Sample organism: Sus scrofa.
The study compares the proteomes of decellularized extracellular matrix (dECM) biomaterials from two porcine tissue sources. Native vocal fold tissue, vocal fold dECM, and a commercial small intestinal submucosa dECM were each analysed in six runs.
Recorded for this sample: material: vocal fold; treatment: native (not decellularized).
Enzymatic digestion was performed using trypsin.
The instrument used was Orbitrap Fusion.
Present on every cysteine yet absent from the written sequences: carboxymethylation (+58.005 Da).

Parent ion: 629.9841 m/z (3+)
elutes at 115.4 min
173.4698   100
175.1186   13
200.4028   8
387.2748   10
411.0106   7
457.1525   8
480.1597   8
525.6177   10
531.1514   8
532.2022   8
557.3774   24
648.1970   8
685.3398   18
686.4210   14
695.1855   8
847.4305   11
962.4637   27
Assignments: 175.12 is y1 | 387.27 is y3 | 557.38 is y5 | 686.42 is y6 | 847.43 is y7 | 962.46 is y8 | 685.34 is b6
Candidate: EELIAELQDCEGLIVR
Confidence: high
Modifications: only the fixed ones
Calculated monoisotopic mass: 1886.9295 Da
Precursor mass error: +0.5 ppm
Residues whose order the peaks leave open: E1-E6, L7-Q8, G12-L13, I14-V15